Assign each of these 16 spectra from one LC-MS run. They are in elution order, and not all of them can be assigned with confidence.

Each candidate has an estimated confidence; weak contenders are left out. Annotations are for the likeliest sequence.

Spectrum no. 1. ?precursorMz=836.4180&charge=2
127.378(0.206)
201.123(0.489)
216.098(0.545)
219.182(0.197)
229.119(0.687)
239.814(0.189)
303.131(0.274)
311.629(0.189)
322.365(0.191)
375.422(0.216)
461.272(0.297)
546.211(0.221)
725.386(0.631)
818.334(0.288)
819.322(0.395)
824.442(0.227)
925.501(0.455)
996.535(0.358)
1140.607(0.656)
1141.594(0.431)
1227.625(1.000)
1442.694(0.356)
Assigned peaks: y4 461.27, y6 +TY 725.39, y7 +V 824.44, y8 +T 925.50, y9 +A 996.54, y12 +SGS 1227.63, b2 +VE 229.12, a2 201.12, int(SQ) 216.10, int(SQS) 303.13
Proposed sequence: VESQSGSATVTYSNIK picked at isotope +1
Estimated confidence: 0.99
Lower-ranked matches: none
Formula: C70H115N19O28
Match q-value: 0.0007
Organism: Aspergillus oryzae

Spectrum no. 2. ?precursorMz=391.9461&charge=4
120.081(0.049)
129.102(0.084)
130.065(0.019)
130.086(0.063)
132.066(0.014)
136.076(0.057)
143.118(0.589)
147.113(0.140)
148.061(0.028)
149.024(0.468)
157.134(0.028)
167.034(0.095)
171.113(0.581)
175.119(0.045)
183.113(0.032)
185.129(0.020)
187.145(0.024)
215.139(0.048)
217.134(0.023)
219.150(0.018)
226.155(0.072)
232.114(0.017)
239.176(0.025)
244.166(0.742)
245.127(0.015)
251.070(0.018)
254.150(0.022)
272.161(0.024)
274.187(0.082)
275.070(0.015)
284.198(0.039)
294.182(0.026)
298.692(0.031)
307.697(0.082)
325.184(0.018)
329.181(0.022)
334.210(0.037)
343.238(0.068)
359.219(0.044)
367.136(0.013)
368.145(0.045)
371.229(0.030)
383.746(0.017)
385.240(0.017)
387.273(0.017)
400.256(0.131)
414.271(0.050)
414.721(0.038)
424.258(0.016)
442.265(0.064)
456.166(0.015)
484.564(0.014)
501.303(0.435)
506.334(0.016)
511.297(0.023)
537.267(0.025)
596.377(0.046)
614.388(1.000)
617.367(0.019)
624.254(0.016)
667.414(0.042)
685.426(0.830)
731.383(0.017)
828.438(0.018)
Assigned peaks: y1 +K 147.11, y4 +HNI 511.30, y6 +GY 731.38, y7 +P 828.44, y7++ 414.72, y12+++ 484.56, y1-H2O 129.10, y1-NH3 130.09, immonium Y 136.08
Proposed sequence: LDNHWAPGYHNIK
Estimated confidence: 0.70
Lower-ranked matches: none

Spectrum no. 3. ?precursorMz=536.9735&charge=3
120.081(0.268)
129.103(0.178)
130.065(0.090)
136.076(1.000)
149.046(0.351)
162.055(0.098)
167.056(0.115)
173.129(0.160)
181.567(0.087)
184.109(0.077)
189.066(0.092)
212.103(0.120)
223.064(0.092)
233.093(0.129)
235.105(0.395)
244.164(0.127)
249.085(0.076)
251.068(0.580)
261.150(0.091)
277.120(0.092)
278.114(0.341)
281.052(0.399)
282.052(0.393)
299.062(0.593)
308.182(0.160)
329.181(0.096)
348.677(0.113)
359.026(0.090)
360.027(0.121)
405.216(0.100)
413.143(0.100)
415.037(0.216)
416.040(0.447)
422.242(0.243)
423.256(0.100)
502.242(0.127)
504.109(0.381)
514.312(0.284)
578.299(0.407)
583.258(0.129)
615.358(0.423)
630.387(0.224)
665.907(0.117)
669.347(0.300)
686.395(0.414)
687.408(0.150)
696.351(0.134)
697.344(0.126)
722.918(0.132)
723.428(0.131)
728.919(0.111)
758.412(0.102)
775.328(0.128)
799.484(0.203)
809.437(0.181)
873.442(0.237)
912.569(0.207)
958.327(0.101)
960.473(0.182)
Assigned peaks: y2 +PK 244.16, y5 +GGR 514.31, y6 +T 615.36, y6++ 308.18, y7 +A 686.40, y8 +I 799.48, y9 +L 912.57, y12++ +PHI 630.39, y13++ +A 665.91, y14++ +N 722.92, b2 +YN 278.11, b5 +APH 583.26, b6 +I 696.35, b6++ 348.68, b7 +L 809.44, b7++ 405.22, y1-H2O 129.10, immonium Y 136.08
Proposed sequence: YNAPHILIATGGRPK picked at isotope +1
Estimated confidence: 0.99
Lower-ranked matches: none
Formula: C73H118N22O19
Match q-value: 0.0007
Organism: Aspergillus oryzae

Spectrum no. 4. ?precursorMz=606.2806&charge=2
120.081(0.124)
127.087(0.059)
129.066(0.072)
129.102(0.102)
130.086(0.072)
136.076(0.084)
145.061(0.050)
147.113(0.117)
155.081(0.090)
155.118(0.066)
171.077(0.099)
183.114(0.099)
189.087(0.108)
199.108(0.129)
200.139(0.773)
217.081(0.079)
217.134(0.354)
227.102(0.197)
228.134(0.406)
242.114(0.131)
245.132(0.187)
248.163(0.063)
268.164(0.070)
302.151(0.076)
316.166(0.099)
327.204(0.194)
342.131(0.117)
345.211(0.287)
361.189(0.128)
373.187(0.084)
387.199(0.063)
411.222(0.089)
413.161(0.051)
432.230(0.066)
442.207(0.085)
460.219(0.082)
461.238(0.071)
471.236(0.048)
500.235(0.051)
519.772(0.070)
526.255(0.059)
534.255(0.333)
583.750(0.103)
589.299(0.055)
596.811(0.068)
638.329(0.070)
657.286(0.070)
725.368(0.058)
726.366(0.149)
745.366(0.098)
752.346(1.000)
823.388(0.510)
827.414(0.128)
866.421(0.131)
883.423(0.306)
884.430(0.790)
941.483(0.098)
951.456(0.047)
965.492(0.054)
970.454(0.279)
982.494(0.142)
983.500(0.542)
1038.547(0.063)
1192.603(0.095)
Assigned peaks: y1 +K 147.11, y2 +T 248.16, y3 +Y 411.22, y4 +D 526.26, y6 +PE 752.35, y7 +A 823.39, y8 +F 970.45, y9++ +P 534.26, b2 +SG 145.06, b3 +P 242.11, b5 +FA 460.22, y1-H2O 129.10, y1-NH3 130.09, b5-H2O 442.21, int(GPF) 302.15, int(PFA) 316.17, int(PED) 342.13, int(GPFA) 373.19, int(PFAPED) 657.29, immonium F 120.08, immonium Y 136.08
Proposed sequence: SGPFAPEDYTK
Estimated confidence: 0.99
Lower-ranked matches: none
Formula: C55H78N12O19
Precursor mass error: -3.3 ppm
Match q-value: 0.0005
Organism: Aspergillus oryzae

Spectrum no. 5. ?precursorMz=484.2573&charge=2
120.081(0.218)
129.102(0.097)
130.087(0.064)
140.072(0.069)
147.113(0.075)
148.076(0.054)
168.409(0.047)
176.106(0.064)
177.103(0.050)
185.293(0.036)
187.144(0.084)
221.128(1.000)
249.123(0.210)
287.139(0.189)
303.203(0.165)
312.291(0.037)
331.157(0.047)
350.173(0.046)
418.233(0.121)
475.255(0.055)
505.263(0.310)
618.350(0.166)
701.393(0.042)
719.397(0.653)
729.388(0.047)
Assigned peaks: y1 +K 147.11, y3 +GV 303.20, y4 +N[+0.9840] 418.23, y5 +S 505.26, y6 +L 618.35, y7 +T 719.40, b2 +TF 249.12, b3 +T 350.17, y1-H2O 129.10, y1-NH3 130.09, y7-H2O 701.39, a2 221.13, prec-H2O++ 475.26, immonium F 120.08
Proposed sequence: TFTLSN[+0.9840]GVK
Estimated confidence: 0.99
Lower-ranked matches: none
Formula: C43H70N10O15
Precursor mass error: -2.2 ppm
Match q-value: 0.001
Organism: Aspergillus oryzae

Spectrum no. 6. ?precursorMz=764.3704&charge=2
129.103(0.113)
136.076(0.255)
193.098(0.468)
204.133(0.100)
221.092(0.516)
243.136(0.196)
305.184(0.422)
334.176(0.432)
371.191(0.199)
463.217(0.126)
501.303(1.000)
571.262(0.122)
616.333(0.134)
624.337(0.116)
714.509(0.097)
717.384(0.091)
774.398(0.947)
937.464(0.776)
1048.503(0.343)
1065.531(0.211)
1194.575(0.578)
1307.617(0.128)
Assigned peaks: y2 +GK 204.13, y3 +T 305.18, y5 +PV 501.30, y6 +D 616.33, y7 +T 717.38, y8 +G 774.40, y9 +Y 937.46, y10 +Q 1065.53, y11 +E 1194.58, b2 +GY 221.09, b3 +I 334.18, b4 +E 463.22, y1-H2O 129.10, y10-NH3 1048.50, a2 193.10, int(IE) 243.14, int(IEQ) 371.19, immonium Y 136.08
Proposed sequence: GYIEQYGTDPVTGK
Estimated confidence: 0.99
Lower-ranked matches: none
Formula: C68H102N16O24
Precursor mass error: +0.6 ppm
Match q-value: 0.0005
Organism: Aspergillus oryzae

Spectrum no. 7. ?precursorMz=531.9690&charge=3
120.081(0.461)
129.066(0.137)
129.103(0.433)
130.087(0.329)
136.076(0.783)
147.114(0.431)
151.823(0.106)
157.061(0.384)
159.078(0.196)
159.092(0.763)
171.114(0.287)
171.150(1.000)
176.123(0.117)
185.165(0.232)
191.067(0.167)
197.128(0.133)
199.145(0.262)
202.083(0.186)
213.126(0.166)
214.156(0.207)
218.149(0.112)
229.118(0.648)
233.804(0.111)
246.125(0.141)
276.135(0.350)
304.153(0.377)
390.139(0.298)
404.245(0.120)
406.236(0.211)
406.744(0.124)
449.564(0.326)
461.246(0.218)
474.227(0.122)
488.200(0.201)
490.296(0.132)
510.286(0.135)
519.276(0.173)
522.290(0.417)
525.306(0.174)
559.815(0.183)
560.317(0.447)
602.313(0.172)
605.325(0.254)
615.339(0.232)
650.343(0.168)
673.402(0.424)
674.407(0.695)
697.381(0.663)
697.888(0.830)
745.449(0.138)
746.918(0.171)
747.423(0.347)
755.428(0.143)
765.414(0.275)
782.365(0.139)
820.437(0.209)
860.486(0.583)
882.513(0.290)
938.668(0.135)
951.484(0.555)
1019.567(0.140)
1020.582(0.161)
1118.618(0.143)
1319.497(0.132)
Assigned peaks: y1 +K 147.11, y4 +SGL 404.25, y7 +EVL 745.45, y8 +H 882.51, y9 +H 1019.57, y9++ 510.29, y10 +V 1118.62, y10++ 559.82, y12++ +FQ 697.38, y13++ +V 746.92, b2 +VV 199.15, y1-H2O 129.10, y1-NH3 130.09, y11-NH3++ 615.34, a2 171.15, prec-H2O+++ 525.31, immonium F 120.08, y10++ isotope 560.32, y12++ isotope 697.89, y13++ isotope 747.42
Proposed sequence: VVFQVHHEVLSGLK picked at isotope +2
Estimated confidence: 0.99
Lower-ranked matches: none
Formula: C74H118N20O19
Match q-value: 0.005
Organism: Aspergillus oryzae

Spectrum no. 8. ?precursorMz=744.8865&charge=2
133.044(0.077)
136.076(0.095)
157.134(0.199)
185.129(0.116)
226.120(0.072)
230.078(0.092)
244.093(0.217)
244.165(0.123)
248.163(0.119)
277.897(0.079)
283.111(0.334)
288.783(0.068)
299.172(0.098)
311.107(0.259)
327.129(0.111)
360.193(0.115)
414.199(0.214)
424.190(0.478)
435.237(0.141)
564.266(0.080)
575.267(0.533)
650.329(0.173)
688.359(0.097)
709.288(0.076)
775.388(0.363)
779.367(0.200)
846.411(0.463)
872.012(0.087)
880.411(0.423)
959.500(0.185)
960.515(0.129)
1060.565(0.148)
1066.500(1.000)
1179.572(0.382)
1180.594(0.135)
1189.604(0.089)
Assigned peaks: y2 +TK 248.16, y5 +PDD 575.27, y6 +L 688.36, y7 +S 775.39, y8 +A 846.41, y9 +L 959.50, y10 +T 1060.57, y11 +E 1189.60, b2 +AL 185.13, b3 +N 299.17, a2 157.13
Proposed sequence: ALNETLASLPDDTK picked at isotope +1
Estimated confidence: 0.99
Lower-ranked matches: none
Formula: C63H106N16O25
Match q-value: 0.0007
Organism: Aspergillus oryzae

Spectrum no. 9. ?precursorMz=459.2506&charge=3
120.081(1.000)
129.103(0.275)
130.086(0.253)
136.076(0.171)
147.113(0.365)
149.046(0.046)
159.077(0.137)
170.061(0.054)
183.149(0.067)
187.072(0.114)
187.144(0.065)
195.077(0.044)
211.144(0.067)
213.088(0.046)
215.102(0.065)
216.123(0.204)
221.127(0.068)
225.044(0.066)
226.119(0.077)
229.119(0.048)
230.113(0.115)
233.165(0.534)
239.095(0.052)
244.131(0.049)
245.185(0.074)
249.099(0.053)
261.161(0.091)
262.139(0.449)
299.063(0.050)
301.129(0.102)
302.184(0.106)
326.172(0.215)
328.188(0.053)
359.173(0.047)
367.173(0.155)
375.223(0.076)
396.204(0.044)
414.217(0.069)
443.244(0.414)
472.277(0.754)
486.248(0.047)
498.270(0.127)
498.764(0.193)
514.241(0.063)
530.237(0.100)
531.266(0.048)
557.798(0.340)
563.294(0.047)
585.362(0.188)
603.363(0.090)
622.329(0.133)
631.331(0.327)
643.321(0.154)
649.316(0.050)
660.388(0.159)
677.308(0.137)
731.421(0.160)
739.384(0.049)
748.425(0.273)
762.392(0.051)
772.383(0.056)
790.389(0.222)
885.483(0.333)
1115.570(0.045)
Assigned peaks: y1 +K 147.11, y2 +D 262.14, y3 +L 375.22, y4 +P 472.28, y5 +L 585.36, y6 +Y 748.43, y7 +H 885.48, y7++ 443.24, y9++ +TQ 557.80, y10++ +F 631.33, b2 +LF 261.16, b6 790.39, y1-H2O 129.10, y1-NH3 130.09, y2-H2O 244.13, y8-H2O++ 498.27, y8-NH3++ 498.76, y10-H2O++ 622.33, b6-H2O 772.38, a2 233.17, a6 762.39, int(LP-CO) 183.15, int(LP) 211.14, int(LD) 229.12, int(TQ) 230.11, int(HY) 301.13, int(PLD) 326.17, int(TQH) 367.17, int(FTQH) 514.24, int(TQHY) 530.24, immonium F 120.08, immonium Y 136.08
Proposed sequence: LFTQHYLPLDK picked at isotope +1
Estimated confidence: 0.99
Lower-ranked matches: none
Formula: C66H99N15O17
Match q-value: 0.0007
Organism: Aspergillus oryzae

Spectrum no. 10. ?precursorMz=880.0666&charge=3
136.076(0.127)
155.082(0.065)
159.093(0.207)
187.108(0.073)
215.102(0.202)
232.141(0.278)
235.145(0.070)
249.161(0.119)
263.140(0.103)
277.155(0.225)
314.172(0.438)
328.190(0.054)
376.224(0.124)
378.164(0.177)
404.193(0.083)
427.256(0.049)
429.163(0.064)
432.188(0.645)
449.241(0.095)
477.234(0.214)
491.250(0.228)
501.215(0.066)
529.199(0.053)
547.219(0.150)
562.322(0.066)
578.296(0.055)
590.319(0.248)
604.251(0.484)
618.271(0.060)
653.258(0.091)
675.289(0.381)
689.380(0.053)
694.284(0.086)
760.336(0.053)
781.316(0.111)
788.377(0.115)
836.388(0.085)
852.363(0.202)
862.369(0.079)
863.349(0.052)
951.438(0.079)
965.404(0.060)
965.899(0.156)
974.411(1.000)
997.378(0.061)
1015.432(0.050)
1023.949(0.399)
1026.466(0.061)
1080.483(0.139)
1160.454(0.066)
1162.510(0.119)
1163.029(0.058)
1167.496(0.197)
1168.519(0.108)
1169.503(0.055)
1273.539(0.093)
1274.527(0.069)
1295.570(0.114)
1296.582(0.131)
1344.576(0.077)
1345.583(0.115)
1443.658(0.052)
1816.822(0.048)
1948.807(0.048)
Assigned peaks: y2 +GR 232.14, y5 +PC[+57.0215]D 604.25, y6 +A 675.29, y7 +I 788.38, y8 +Y 951.44, y9 +E 1080.48, y11 +QS 1295.57, y13++ +SH 760.34, y17++ 974.41, y18++ +V 1023.95, b2 +VD 215.10, b3 +V 314.17, b4 +Y 477.23, b5 +I 590.32, b6 +V 689.38, y17-H2O++ 965.40, y17-NH3++ 965.90, y18-NH3++ 1015.43, a2 187.11, a4 449.24, a5 562.32, int(VY-CO) 235.15, int(YI-CO) 249.16, int(VY) 263.14, int(YI) 277.16, int(VYI) 376.22, int(DVY) 378.16, int(PSED) 429.16, int(DVYI) 491.25, int(PSEDSH) 653.26, immonium Y 136.08, y11 isotope 1296.58
Proposed sequence: VDVYIVPSEDSHQSEYIAPC[+57.0215]DGR picked at isotope +2
Estimated confidence: 0.99
Lower-ranked matches: none
Formula: C113H170N30O41S
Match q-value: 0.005
Organism: Aspergillus oryzae

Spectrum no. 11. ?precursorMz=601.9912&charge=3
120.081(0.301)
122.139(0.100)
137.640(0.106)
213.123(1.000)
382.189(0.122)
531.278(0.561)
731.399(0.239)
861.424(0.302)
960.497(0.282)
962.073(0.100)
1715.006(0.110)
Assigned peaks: y5 531.28, y7 +SI 731.40, b3 +MIH 382.19, b8 861.42, b9 +V 960.50
Proposed sequence: MIHPEGPVVISIPESAK
Estimated confidence: 0.90
Lower-ranked matches: none
Formula: C81H134N20O24S
Precursor mass error: -4.6 ppm
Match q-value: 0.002
Organism: Aspergillus oryzae

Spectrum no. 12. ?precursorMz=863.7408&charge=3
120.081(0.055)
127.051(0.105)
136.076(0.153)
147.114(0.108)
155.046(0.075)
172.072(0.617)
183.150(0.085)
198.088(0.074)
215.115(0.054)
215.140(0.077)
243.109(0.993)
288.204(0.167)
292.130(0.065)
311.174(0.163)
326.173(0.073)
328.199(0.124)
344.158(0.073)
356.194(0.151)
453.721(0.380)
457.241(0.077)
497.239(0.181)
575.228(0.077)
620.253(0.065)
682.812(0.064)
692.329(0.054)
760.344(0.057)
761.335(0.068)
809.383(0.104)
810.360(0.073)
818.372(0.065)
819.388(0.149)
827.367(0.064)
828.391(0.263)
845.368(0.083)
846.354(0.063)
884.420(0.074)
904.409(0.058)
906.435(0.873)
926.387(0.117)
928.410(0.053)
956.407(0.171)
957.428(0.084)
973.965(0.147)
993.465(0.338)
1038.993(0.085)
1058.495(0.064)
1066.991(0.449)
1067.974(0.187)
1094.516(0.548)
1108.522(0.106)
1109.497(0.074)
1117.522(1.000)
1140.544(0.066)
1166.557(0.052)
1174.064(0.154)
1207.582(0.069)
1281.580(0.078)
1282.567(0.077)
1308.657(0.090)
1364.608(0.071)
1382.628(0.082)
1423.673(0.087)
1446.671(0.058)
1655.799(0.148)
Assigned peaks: -
Proposed sequence: unknown

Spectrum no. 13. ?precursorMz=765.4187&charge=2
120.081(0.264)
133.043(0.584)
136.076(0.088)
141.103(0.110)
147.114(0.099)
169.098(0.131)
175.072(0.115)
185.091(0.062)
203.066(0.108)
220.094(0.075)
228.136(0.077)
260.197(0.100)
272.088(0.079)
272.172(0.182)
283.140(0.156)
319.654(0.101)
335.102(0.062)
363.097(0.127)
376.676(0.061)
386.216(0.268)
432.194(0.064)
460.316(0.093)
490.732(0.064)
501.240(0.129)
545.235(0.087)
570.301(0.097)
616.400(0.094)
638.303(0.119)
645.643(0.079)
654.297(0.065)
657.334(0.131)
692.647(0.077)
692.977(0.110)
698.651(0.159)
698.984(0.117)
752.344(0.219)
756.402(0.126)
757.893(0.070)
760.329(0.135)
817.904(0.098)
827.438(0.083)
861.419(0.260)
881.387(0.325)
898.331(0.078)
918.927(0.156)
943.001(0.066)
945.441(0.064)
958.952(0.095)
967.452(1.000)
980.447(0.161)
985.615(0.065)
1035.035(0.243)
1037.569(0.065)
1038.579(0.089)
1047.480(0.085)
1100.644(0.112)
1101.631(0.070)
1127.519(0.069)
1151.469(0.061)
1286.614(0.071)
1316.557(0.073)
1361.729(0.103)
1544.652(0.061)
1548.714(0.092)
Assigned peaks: y1 +K 147.11, y2 +I 260.20, y4 +SI 460.32, y6 +GV 616.40, y9 +QQL 985.62, y10 +D 1100.64, y12 +NF 1361.73, b2 +PA 169.10, b3 +N 283.14, b5 +FD 545.24, a2 141.10, prec-H2O++ 756.40, immonium F 120.08
Proposed sequence: PANFDQQLGVSIIK
Estimated confidence: 0.99
Lower-ranked matches: none
Formula: C69H112N18O21
Precursor mass error: -1.4 ppm
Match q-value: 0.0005
Organism: Aspergillus oryzae

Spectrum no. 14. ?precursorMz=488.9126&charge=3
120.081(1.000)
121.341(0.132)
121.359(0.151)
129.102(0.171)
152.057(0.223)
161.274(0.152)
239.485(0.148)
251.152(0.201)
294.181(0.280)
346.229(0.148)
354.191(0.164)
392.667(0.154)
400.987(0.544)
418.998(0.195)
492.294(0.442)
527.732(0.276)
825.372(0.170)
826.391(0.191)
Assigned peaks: y2 +FK 294.18, y7 825.37, b2 +HL 251.15, b4 +IQ 492.29, y1-H2O 129.10, b3-H2O 346.23, immonium F 120.08
Proposed sequence: HLIQFPDGFDFK picked at isotope +1
Estimated confidence: 0.80
Lower-ranked matches: none

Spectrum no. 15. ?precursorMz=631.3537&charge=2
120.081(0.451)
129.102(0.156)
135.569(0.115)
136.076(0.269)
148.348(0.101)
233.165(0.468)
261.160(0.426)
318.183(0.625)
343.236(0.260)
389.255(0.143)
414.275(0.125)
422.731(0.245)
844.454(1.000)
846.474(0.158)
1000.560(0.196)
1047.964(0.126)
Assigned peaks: y3 +PVK 343.24, y4 +A 414.28, y8 844.45, y8++ 422.73, y10 +GV 1000.56, b2 +FL 261.16, b3 +G 318.18, y1-H2O 129.10, a2 233.17, immonium F 120.08
Proposed sequence: FLGVPFADAPVK picked at isotope +1
Estimated confidence: 0.90
Lower-ranked matches: none
Formula: C62H93N13O15
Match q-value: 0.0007
Organism: Aspergillus oryzae

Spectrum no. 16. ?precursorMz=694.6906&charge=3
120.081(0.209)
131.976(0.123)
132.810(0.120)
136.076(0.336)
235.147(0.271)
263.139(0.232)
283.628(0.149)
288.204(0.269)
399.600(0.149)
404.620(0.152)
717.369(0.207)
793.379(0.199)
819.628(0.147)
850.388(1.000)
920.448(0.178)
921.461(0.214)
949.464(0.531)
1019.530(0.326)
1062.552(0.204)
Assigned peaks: y2 +IR 288.20, y7 793.38, y8 +G 850.39, y9 +V 949.46, y10 +L 1062.55, b2 +YV 263.14, b9 920.45, b10 +V 1019.53, a2 235.15, immonium F 120.08, immonium Y 136.08
Proposed sequence: YVVEPGAFGVLVGSSSEDIR picked at isotope +1
Estimated confidence: 0.90
Lower-ranked matches: none
Formula: C93H145N23O31
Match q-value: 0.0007
Organism: Aspergillus oryzae

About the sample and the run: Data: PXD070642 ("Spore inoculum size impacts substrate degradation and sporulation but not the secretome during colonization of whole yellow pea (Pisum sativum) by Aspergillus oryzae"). Species listed for the study: Lathyrus oleraceus and Aspergillus oryzae RIB40. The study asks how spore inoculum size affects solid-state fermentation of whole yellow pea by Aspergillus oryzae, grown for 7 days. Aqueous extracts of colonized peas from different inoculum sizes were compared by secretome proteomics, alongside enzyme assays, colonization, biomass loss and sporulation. Aqueous extracts of colonized peas; SDC lysis, TCEP/CAA reduction-alkylation, Lys-C/trypsin digestion, C18 cleanup; nanoLC C18 85 min gradient, Orbitrap Exploris 480 DDA HCD, technical triplicates. Sample conditions: material: aqueous extract of colonized pea; time: 7 days; medium: whole yellow pea (solid-state fermentation). Cleavage enzyme: trypsin. Tandem mass spectra were obtained on Orbitrap Exploris 480.